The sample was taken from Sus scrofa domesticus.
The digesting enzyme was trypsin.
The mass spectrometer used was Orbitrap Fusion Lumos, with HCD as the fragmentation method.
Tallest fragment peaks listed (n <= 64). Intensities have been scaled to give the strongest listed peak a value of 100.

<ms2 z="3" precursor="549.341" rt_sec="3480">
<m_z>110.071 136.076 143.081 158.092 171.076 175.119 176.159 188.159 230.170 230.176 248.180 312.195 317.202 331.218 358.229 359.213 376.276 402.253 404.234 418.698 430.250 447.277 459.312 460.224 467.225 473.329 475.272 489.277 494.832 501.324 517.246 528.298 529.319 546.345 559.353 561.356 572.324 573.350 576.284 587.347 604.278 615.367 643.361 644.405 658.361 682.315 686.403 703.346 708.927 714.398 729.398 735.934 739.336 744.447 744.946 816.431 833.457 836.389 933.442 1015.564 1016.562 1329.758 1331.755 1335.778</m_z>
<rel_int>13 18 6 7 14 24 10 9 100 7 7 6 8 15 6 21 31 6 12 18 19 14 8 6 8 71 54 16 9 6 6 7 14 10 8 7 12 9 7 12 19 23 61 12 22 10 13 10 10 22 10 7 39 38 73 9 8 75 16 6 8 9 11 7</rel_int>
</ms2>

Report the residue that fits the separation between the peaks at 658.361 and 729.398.
The step is 71.037; alanine (A) has residue mass 71.037 and matches it.

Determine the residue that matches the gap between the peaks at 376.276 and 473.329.
The step is 97.053; proline (P) has residue mass 97.053 and matches it.

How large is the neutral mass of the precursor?
1645.001 Da, found by subtracting 1.00728 from the m/z and multiplying the difference by 3.

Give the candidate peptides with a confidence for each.
[+229.1629]-EAVEASK[+229.1629]PK[+229.1629] [0.99]

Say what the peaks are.
y1 376.276, y2 473.329, y4(2+) 459.312, y5(2+) 494.832, y6(2+) 559.353, y8(2+) 644.405, b1 359.213, b2 430.250, b3 529.319, b4 658.361, b5 729.398, b6 816.431, b7(2+) 587.347, a1 331.218, a2 402.253, a3 501.324, whole tag 230.170

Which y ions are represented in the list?
y1, y2, y4, y5, y6 and y8.

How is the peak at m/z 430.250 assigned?
m/z 430.250 = b2; the first 2 residues (EA), charge 1+.

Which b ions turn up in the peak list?
b1, b2, b3, b4, b5, b6 and b7.

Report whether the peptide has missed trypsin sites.
Zero.